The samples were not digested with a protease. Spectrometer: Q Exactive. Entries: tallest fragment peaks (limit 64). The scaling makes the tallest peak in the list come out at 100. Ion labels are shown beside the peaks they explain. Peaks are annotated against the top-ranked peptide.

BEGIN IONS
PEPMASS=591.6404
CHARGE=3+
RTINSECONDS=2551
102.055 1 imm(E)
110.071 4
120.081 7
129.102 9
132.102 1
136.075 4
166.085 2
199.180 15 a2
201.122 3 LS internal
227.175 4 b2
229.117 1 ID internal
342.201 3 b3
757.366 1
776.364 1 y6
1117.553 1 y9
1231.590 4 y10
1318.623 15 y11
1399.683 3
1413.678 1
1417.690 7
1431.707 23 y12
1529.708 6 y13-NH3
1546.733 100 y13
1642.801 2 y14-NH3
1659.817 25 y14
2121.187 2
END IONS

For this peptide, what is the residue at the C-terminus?
Residue: glutamate (E).

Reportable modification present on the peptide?
Yes, this peptide carries carbamidomethylation on C10.

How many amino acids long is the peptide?
Its length is 15 residues.

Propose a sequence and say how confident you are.
IIDLSNANRC(cam)LQARE
Estimated confidence: 0.99
Also possible: none in contention

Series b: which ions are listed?
b2 and b3.